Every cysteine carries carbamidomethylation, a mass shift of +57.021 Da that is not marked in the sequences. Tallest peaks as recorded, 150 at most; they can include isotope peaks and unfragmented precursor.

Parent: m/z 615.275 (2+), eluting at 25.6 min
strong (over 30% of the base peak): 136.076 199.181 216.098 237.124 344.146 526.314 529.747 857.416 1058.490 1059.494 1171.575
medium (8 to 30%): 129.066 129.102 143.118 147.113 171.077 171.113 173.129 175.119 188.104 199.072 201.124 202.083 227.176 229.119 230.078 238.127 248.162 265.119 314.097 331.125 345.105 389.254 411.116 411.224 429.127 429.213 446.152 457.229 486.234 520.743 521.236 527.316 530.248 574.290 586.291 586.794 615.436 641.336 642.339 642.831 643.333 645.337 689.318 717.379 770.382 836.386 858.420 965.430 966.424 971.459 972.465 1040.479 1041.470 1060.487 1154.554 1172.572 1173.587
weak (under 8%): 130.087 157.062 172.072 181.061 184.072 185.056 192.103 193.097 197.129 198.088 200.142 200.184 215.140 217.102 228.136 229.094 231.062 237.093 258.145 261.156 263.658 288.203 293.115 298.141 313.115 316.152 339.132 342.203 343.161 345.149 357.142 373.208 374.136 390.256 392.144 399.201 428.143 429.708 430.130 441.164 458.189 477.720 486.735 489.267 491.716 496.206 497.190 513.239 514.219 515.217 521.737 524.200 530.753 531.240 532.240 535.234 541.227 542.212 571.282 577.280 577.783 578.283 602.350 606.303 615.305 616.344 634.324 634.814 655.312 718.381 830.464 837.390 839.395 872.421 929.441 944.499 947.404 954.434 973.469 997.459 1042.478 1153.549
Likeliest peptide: TYEFDYYTK
Match probability: 0.99
Mods: none
Formula: C59H76N10O19
Calculated monoisotopic mass: 1228.5288 Da
Bond coverage: 7 of 8
Precursor neutral mass: 1228.535 Da
Peaks accounted for: 147.11 y1; 248.16 y2; 411.22 y3; 574.29 y4; 689.32 y5; 836.39 y6; 965.43 y7; 265.12 b2; 541.23 b4; 129.10 y1-18; 130.09 y1-17; 237.12 a2; 513.24 a4; 136.08 imm. Y; 238.13 a2 iso1; 837.39 y6 iso1
Likely interfering peptide: TNDDLLLSNSEDHTIR/3 at m/z 614.97, with 175.12 y1; 216.10 b2; 288.20 y2; 331.13 b3; 389.25 y3; 446.15 b4; 526.31 y4; 641.34 y5; 770.38 y6; 857.42 y7; 971.46 y8; 1058.49 y9; 1171.58 y10

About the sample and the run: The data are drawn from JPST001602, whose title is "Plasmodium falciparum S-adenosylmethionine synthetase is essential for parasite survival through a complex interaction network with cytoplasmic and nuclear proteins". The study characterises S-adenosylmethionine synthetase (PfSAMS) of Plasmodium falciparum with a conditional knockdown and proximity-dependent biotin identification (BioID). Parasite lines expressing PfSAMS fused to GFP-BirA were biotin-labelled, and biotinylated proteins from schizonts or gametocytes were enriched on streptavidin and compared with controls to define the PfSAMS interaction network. Sample conditions: organism: Plasmodium falciparum; strain: NF54; extract: streptavidin pull-down of biotinylated proteins; method: nanoLC-MS/MS Orbitrap Exploris 480 DDA positive mode. Proteins were cut into peptides with trypsin. Fragmentation = HCD.